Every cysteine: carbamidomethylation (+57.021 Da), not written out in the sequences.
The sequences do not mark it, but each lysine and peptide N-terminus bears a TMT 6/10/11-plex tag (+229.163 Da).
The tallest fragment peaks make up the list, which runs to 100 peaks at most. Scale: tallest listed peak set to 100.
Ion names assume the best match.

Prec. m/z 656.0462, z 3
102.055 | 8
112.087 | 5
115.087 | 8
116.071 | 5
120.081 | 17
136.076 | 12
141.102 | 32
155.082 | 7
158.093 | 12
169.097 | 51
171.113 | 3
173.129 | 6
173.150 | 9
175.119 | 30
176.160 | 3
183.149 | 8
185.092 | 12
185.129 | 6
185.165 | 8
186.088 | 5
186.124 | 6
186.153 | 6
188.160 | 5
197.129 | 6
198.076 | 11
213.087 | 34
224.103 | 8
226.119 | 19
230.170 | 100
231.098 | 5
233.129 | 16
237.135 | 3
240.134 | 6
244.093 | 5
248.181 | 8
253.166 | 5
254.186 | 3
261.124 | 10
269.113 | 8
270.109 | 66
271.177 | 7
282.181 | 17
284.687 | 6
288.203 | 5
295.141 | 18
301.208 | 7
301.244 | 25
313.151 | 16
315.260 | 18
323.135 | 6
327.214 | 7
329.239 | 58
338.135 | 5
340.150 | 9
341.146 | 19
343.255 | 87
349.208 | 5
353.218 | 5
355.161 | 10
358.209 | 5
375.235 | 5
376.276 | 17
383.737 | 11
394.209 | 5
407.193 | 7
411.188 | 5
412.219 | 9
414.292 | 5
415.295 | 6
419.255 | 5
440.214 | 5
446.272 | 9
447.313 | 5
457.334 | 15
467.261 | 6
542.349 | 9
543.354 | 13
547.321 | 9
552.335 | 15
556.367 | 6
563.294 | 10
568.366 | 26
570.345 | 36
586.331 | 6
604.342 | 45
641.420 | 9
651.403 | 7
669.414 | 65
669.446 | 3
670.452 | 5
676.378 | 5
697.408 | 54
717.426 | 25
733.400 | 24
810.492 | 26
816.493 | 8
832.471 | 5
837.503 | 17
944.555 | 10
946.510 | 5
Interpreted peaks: y1 +R at 175.119; y2 +L at 288.203; y3 +S at 375.235; y4 +A at 446.272; y5 +T at 547.321; y6 +G at 604.342; y7 +I at 717.426; y8 +V at 816.493; y10 +GA at 944.555; b1 +L at 343.255; b3 +PQ at 568.366; b4 +E at 697.408; b5 +L at 810.492; y1-NH3 at 158.093; y2-NH3 at 271.177; y3-NH3 at 358.209; y6-H2O at 586.331; a1 at 315.260; a4 at 669.414; DGA internal at 244.093; PDG internal at 270.109; PDGA internal at 341.146; PQE internal at 355.161; PDGAV internal at 440.214; imm E at 102.055; imm R-NH3 at 112.087; intact tag at 230.170
Candidate: LPQELPDGAVIGTASLR (prob. 99%)
Mods: only the fixed ones
Formula: C84[13C]4H149N22[15N]O27
Backbone bonds with an ion: 13 of 16
Source protein: hydroxymethylbilane synthase (EMIHUDRAFT_423968, R1D641)
Species: Emiliania huxleyi
Order not fixed by the main ion series: P2-Q3, P6-D7, G8-A9

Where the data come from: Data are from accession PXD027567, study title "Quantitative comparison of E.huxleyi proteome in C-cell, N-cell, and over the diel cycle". This one is from Emiliania huxleyi. For digestion, trypsin was used. Fragmentation: HCD; instrument: Q Exactive HF.